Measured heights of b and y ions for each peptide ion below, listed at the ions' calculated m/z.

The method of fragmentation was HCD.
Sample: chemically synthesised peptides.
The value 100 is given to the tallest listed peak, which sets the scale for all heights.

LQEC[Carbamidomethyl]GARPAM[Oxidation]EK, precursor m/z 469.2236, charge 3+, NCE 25
<pre>
mz 147.1128 intens 1 y1
mz 242.1499 intens 17 b2
mz 276.1554 intens 1 y2
mz 371.1925 intens 2 b3
mz 374.1945 intens 1 y6^2
mz 408.1951 intens 1 b7^2
mz 409.7131 intens 1 y7^2
mz 438.2238 intens 5 y8^2
mz 518.2391 intens 12 y9^2
mz 531.2231 intens 1 b4
mz 565.7577 intens 1 b10^2
mz 582.7604 intens 100 y10^2
mz 591.2807 intens 2 y5
mz 630.2790 intens 1 b11^2
mz 646.7897 intens 43 y11^2
mz 747.3818 intens 1 y6
mz 815.3829 intens 1 b7
mz 818.4189 intens 1 y7
mz 875.4404 intens 1 y8
mz 1035.4711 intens 1 y9
</pre>

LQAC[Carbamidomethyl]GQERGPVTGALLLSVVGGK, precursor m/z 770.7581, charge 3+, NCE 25
<pre>
mz 147.1128 intens 2 y1
mz 204.1343 intens 2 y2
mz 242.1499 intens 47 b2
mz 261.1557 intens 6 y3
mz 313.1870 intens 13 b3
mz 330.2080 intens 2 y7^2
mz 360.2242 intens 3 y4
mz 459.2926 intens 3 y5
mz 472.2244 intens 2 b8^2
mz 473.2177 intens 4 b4
mz 500.7351 intens 2 b9^2
mz 546.3246 intens 13 y6
mz 557.8452 intens 2 y12^2
mz 598.7957 intens 11 b11^2
mz 649.3195 intens 10 b12^2
mz 659.4086 intens 16 y7
mz 677.8303 intens 3 b13^2
mz 713.3488 intens 15 b14^2
mz 762.4670 intens 3 y16^2
mz 769.8908 intens 17 b15^2
mz 772.4927 intens 16 y8
mz 826.4329 intens 12 b16^2
mz 882.9749 intens 5 b17^2
mz 885.5768 intens 9 y9
mz 891.0176 intens 3 y18^2
mz 919.5283 intens 18 y19^2
mz 956.6139 intens 3 y10
mz 999.5437 intens 29 y20^2
mz 1013.6354 intens 10 y11
mz 1035.0623 intens 100 y21^2
mz 1099.0916 intens 3 y22^2
mz 1114.6830 intens 9 y12
mz 1196.5841 intens 2 b11
</pre>

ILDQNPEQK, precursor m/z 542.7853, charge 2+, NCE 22
<pre>
mz 147.1128 intens 6 y1
mz 227.1754 intens 41 b2
mz 275.1714 intens 5 y2
mz 342.2024 intens 8 b3
mz 372.1878 intens 1 y6^2
mz 404.2140 intens 1 y3
mz 429.7012 intens 6 y7^2
mz 470.2609 intens 4 b4
mz 486.2433 intens 16 y8^2
mz 501.2667 intens 23 y4
mz 584.3038 intens 9 b5
mz 615.3097 intens 13 y5
mz 681.3566 intens 1 b6
mz 743.3682 intens 12 y6
mz 810.3992 intens 3 b7
mz 858.3952 intens 100 y7
mz 938.4578 intens 4 b8
mz 971.4792 intens 19 y8
</pre>

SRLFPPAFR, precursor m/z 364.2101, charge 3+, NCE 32
<pre>
mz 175.1190 intens 42 y1
mz 244.1404 intens 20 b2
mz 245.6423 intens 7 y4^2
mz 294.1686 intens 7 y5^2
mz 322.1874 intens 9 y2
mz 357.2245 intens 25 b3
mz 393.2245 intens 23 y3
mz 490.2773 intens 100 y4
mz 504.2929 intens 84 b4
mz 587.3300 intens 10 y5
</pre>

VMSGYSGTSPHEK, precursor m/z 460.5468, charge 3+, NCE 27
<pre>
mz 147.1128 intens 6 y1
mz 231.1162 intens 27 b2
mz 255.6372 intens 3 y4^2
mz 276.1554 intens 10 y2
mz 299.1532 intens 3 y5^2
mz 318.1482 intens 3 b3
mz 349.6770 intens 2 y6^2
mz 378.1878 intens 4 y7^2
mz 413.2143 intens 13 y3
mz 421.7038 intens 14 y8^2
mz 503.2354 intens 19 y9^2
mz 510.2671 intens 39 y4
mz 531.7462 intens 15 y10^2
mz 538.2330 intens 1 b5
mz 575.2622 intens 77 y11^2
mz 597.2991 intens 24 y5
mz 640.7824 intens 25 y12^2
mz 698.3468 intens 18 y6
mz 755.3682 intens 66 y7
mz 842.4003 intens 100 y8
mz 1005.4636 intens 8 y9
mz 1062.4851 intens 10 y10
mz 1149.5171 intens 6 y11
</pre>

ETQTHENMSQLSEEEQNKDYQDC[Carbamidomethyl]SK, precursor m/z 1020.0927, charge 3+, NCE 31
<pre>
mz 147.1128 intens 31 y1
mz 231.0975 intens 9 b2
mz 234.1448 intens 43 y2
mz 359.1561 intens 6 b3
mz 394.1755 intens 100 y3
mz 460.2038 intens 16 b4
mz 509.2024 intens 72 y4
mz 522.2267 intens 7 y8^2
mz 529.7140 intens 5 b9^2
mz 579.2482 intens 33 y9^2
mz 593.7433 intens 10 b10^2
mz 597.2627 intens 25 b5
mz 637.2610 intens 33 y5
mz 643.2775 intens 14 y10^2
mz 650.2853 intens 17 b11^2
mz 707.7988 intens 22 y11^2
mz 726.3053 intens 38 b6
mz 772.3201 intens 28 y12^2
mz 800.3243 intens 83 y6
mz 836.8414 intens 9 y13^2
mz 840.3483 intens 37 b7
mz 880.3574 intens 32 y14^2
mz 915.3513 intens 73 y7
mz 936.8995 intens 12 y15^2
mz 1000.9287 intens 7 y16^2
mz 1008.4160 intens 53 b17^2
mz 1043.4463 intens 34 y8
mz 1044.4447 intens 44 y17^2
mz 1058.4208 intens 22 b9
mz 1109.9650 intens 14 y18^2
mz 1129.9769 intens 10 b19^2
mz 1157.4891 intens 56 y9
mz 1166.9865 intens 26 y19^2
mz 1186.4794 intens 40 b10
mz 1231.5077 intens 29 y20^2
mz 1285.5477 intens 17 y10
mz 1299.5634 intens 26 b11
mz 1300.0372 intens 27 y21^2
mz 1333.0514 intens 9 b22^2
mz 1350.5610 intens 24 y22^2
mz 1386.5955 intens 7 b12
mz 1414.5903 intens 26 y11
mz 1515.6381 intens 12 b13
mz 1543.6329 intens 13 y12
mz 1759.7075 intens 19 y14
</pre>

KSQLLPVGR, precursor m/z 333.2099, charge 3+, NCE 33
<pre>
mz 172.6001 intens 1 b3^2
mz 175.1190 intens 20 y1
mz 214.6344 intens 15 y4^2
mz 216.1343 intens 3 b2
mz 232.1404 intens 13 y2
mz 271.1765 intens 3 y5^2
mz 331.2088 intens 23 y3
mz 344.1928 intens 15 b3
mz 412.2554 intens 4 b8^2
mz 428.2616 intens 100 y4
mz 457.2769 intens 23 b4
mz 541.3456 intens 1 y5
mz 570.3610 intens 2 b5
</pre>

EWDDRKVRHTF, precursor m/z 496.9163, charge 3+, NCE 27
<pre>
mz 166.0863 intens 61 y1
mz 267.1339 intens 29 y2
mz 316.1292 intens 5 b2
mz 472.2829 intens 32 y7^2
mz 529.7963 intens 36 y8^2
mz 587.3098 intens 90 y9^2
mz 611.8074 intens 22 b9^2
mz 662.3312 intens 100 b10^2
mz 680.3495 intens 50 y10^2
</pre>

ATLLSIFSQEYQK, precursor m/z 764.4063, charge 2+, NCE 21
<pre>
mz 147.1128 intens 17 y1
mz 173.0921 intens 4 b2
mz 275.1714 intens 9 y2
mz 286.1761 intens 22 b3
mz 399.2602 intens 29 b4
mz 438.2347 intens 15 y3
mz 486.2922 intens 18 b5
mz 567.2773 intens 12 y4
mz 599.3763 intens 10 b6
mz 621.8219 intens 8 y10^2
mz 678.3639 intens 100 y11^2
mz 695.3359 intens 15 y5
mz 782.3679 intens 43 y6
mz 833.4767 intens 3 b8
mz 929.4363 intens 85 y7
mz 961.5353 intens 4 b9
mz 1042.5204 intens 31 y8
mz 1090.5779 intens 8 b10
mz 1129.5524 intens 70 y9
mz 1242.6365 intens 13 y10
mz 1253.6412 intens 4 b11
mz 1381.6998 intens 6 b12
</pre>

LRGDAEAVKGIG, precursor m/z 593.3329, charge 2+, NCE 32
<pre>
mz 189.1234 intens 2 y2
mz 246.1448 intens 2 y3
mz 270.1924 intens 2 b2
mz 321.6639 intens 1 b6^2
mz 357.1825 intens 4 b7^2
mz 374.2398 intens 27 y4
mz 406.7167 intens 2 b8^2
mz 442.2408 intens 7 b4
mz 470.7642 intens 4 b9^2
mz 473.3082 intens 3 y5
mz 499.2749 intens 75 b10^2
mz 513.2780 intens 2 b5
mz 536.7909 intens 1 y11^2
mz 544.3453 intens 1 y6
mz 555.8170 intens 25 b11^2
mz 642.3206 intens 17 b6
mz 713.3577 intens 49 b7
mz 744.4250 intens 1 y8
mz 812.4261 intens 100 b8
mz 916.4734 intens 1 y10
mz 940.5211 intens 19 b9
mz 997.5425 intens 5 b10
</pre>

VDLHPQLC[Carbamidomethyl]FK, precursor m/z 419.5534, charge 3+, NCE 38
<pre>
mz 147.1128 intens 29 y1
mz 215.1026 intens 7 b2
mz 294.1812 intens 50 y2
mz 396.7073 intens 9 y6^2
mz 454.2119 intens 68 y3
mz 465.2367 intens 12 y7^2
mz 465.2456 intens 12 b4
mz 567.2960 intens 47 y4
mz 695.3545 intens 13 y5
mz 792.4073 intens 100 y6
</pre>